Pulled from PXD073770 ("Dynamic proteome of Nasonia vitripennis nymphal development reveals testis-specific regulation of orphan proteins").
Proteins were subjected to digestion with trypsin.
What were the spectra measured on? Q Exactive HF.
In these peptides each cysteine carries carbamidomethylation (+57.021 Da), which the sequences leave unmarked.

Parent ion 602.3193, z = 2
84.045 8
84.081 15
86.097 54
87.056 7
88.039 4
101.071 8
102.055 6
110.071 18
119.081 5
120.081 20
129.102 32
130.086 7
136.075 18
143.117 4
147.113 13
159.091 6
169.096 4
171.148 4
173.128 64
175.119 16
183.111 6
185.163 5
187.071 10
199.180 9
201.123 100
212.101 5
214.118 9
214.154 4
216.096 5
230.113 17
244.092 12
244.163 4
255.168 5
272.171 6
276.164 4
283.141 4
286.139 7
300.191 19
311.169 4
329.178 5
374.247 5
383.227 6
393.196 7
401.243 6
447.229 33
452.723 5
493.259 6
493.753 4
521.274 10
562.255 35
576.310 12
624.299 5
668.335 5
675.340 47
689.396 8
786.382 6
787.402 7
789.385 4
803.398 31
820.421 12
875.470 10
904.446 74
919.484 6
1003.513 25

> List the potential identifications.
SLVTQLDGNTR (confidence 99%)

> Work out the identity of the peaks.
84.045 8 Q-NH3 immonium
84.081 15 ?
86.097 54 L/I immonium
87.056 7 N immonium
88.039 4 D immonium
101.071 8 Q immonium
102.055 6 ?
110.071 18 ?
119.081 5 ?
120.081 20 ?
129.102 32 ?
130.086 7 ?
136.075 18 ?
143.117 4 ?
147.113 13 ?
159.091 6 ?
169.096 4 ?
171.148 4 ?
173.128 64 a2
175.119 16 y1
183.111 6 b2-H2O
185.163 5 ?
187.071 10 ?
199.180 9 ?
201.123 100 b2
212.101 5 TQ-H2O internal
214.118 9 ?
214.154 4 ?
216.096 5 NT internal
230.113 17 TQ internal
244.092 12 ?
244.163 4 ?
255.168 5 ?
272.171 6 ?
276.164 4 y2
283.141 4 ?
286.139 7 LDG internal
300.191 19 b3
311.169 4 VTQ-H2O internal
329.178 5 VTQ internal
374.247 5 ?
383.227 6 b4-H2O
393.196 7 y7-H2O 2+
401.243 6 ?
447.229 33 y4
452.723 5 y8 2+
493.259 6 y9-H2O 2+
493.753 4 ?
521.274 10 ?
562.255 35 y5
576.310 12 ?
624.299 5 ?
668.335 5 ?
675.340 47 y6
689.396 8 ?
786.382 6 ?
787.402 7 ?
789.385 4 ?
803.398 31 y7
820.421 12 ?
875.470 10 ?
904.446 74 y8
919.484 6 ?
1003.513 25 y9
Looks chimeric with: VNEDVNEEWLSDKAR [z=3] - b2 214.118, y3 374.247, y5 576.310, y6 689.396, y7 875.470